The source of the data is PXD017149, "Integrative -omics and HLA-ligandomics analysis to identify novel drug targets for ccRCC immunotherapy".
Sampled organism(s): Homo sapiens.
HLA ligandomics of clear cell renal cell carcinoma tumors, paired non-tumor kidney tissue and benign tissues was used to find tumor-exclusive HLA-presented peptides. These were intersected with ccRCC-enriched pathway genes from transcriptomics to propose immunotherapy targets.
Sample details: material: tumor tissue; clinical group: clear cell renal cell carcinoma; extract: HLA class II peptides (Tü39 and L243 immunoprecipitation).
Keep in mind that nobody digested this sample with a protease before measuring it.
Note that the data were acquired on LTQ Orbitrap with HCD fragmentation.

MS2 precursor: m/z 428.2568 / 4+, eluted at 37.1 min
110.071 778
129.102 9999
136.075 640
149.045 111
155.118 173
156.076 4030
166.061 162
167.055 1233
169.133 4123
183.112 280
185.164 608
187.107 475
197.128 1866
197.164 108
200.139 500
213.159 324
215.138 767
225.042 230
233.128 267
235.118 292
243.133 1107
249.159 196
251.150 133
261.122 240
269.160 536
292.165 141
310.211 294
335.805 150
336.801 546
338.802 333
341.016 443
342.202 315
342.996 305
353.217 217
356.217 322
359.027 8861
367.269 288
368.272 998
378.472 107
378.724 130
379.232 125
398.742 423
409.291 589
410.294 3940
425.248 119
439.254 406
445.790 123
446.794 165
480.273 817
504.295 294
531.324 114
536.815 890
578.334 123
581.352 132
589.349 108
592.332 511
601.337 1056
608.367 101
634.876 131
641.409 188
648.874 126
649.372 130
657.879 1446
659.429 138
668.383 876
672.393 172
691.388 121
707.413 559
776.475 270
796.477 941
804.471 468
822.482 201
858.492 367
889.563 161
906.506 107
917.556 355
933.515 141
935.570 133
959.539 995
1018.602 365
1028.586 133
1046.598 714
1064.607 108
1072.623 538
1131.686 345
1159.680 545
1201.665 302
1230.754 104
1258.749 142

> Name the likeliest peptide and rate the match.
- AKPVIELYKSRGVLH (confident)

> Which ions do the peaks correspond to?
156.08: y1 | 269.16: y2 | 425.25: y4 | 581.35: y5 | 668.38: y6 | 796.48: y7 | 398.74: y7^2 | 959.54: y8 | 480.27: y8^2 | 1072.62: y9 | 536.82: y9^2 | 1201.67: y10 | 601.34: y10^2 | 657.88: y11^2 | 707.41: y12^2 | 504.30: y13^3 | 378.47: y13^4 | 200.14: b2 | 251.15: y2-H2O | 592.33: y10-H2O^2 | 648.87: y11-H2O^2 | 183.11: b2-NH3 | 379.23: b4-NH3 | 634.88: b11-NH3^2 | 310.21: PVI internal | 342.20: VIE internal | 356.22: IEL internal | 439.25: PVIE internal | 110.07: imm. H | 136.08: imm. Y | 378.72: y13^4 M+1 | 649.37: y11-H2O^2 M+1